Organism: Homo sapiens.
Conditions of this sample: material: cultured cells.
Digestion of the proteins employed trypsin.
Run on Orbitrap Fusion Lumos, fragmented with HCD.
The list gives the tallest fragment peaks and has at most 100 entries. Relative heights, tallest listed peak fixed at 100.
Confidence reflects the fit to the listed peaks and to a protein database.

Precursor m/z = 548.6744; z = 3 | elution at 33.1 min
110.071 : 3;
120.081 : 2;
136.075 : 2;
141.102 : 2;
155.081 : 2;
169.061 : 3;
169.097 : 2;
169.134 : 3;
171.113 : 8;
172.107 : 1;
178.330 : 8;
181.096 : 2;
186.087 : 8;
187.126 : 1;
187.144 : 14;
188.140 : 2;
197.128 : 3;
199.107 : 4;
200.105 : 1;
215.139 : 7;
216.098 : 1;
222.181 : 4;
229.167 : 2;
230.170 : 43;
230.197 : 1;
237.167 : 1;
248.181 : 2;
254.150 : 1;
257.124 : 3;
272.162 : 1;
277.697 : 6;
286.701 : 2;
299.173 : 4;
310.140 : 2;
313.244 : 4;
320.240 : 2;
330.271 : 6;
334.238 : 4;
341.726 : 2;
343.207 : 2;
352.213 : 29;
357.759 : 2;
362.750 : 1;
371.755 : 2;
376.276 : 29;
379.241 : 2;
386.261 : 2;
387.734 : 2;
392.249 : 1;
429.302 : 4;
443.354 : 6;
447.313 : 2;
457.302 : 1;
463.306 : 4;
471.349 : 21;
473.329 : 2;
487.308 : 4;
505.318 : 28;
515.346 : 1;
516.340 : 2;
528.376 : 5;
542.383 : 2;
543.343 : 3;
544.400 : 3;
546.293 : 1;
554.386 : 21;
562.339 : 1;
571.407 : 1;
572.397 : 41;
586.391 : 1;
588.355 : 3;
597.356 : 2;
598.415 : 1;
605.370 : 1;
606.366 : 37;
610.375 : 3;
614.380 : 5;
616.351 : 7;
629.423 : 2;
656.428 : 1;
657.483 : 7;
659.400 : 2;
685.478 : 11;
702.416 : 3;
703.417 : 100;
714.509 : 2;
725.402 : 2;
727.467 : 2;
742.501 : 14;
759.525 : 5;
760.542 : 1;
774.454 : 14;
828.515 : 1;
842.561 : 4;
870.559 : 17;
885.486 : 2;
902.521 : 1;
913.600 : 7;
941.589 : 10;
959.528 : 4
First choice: K(tmt)ITIGQAPTEK(tmt) (98%)
Formula: C68[13C]8H132N16[15N]2O21
Calculated mass: 1643.0024 Da
Explained intensity: 81%
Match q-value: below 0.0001
Protein: C-1-tetrahydrofolate synthase, cytoplasmic (MTHFD1, P11586)
Position in protein: 543-553
Organism: Homo sapiens
Matched peaks: 141.102 [internal AP-CO]; 169.097 [internal AP]; 171.113 [internal IG]; 172.107 [internal QA-CO]; 181.096 [internal PT-H2O]; 186.087 [internal GQ]; 187.144 [internal IT-CO]; 197.128 [internal IT-H2O]; 199.107 [internal PT]; 200.105 [internal QA]; 215.139 [internal IT]; 230.170 [tag ion]; 254.150 [internal TIG-H2O]; 257.124 [internal GQA]; 272.162 [internal TIG]; 277.697 [b3-H2O^2+]; 286.701 [b3^2+]; 299.173 [internal IGQ]; 330.271 [a1]; 334.238 [b4-H2O^2+]; 343.207 [y4-H2O^2+]; 352.213 [y4^2+]; 362.750 [b5-H2O^2+]; 371.755 [b5^2+]; 376.276 [y1]; 387.734 [y5^2+]; 443.354 [a2]; 471.349 [b2]; 487.308 [y2-H2O]; 505.318 [y2]; 544.400 [a3]; 554.386 [b3-H2O]; 572.397 [b3]; 588.355 [y3-H2O]; 606.366 [y3]; 657.483 [a4]; 685.478 [b4]; 703.417 [y4]; 714.509 [a5]; 742.501 [b5]; 774.454 [y5]; 842.561 [a6]; 870.559 [b6]; 885.486 [y6-NH3]; 902.521 [y6]; 913.600 [a7]; 941.589 [b7]; 959.528 [y7]